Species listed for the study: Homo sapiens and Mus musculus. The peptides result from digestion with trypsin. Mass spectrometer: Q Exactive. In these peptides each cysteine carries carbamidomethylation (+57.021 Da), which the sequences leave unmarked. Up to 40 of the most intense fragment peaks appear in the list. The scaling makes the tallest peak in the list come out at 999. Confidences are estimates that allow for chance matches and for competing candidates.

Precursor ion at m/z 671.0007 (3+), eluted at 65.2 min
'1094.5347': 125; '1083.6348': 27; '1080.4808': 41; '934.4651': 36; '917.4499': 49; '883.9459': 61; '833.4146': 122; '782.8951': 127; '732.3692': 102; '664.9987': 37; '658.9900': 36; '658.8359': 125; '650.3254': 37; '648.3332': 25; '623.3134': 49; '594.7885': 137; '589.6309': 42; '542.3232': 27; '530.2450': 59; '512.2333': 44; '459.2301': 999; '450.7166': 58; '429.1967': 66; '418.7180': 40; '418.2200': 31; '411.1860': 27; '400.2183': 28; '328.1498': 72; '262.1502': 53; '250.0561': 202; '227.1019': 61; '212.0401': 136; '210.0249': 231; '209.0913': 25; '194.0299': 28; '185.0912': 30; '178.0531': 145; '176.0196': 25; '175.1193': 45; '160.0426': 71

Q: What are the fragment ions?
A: [(175.1193, "y1"), (262.1502, "y2"), (917.4499, "y8"), (459.2301, "y8(2+)"), (594.7885, "y11(2+)"), (658.8359, "y12(2+)"), (732.3692, "y13(2+)"), (782.8951, "y14(2+)"), (833.4146, "y15(2+)"), (883.9459, "y16(2+)"), (589.6309, "y16(3+)"), (934.4651, "y17(2+)"), (623.3134, "y17(3+)"), (1094.5347, "b10"), (450.7166, "y8-NH3(2+)"), (650.3254, "y12-NH3(2+)"), (227.1019, "b2-H2O"), (328.1498, "b3-H2O"), (429.1967, "b4-H2O"), (530.2450, "b5-H2O"), (664.9987, "precursor-H2O(3+)"), (400.2183, "internal-KGVD")]

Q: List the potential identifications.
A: [Acetyl]-TTTTTFKGVDPNSRNSSR (very high, 99%)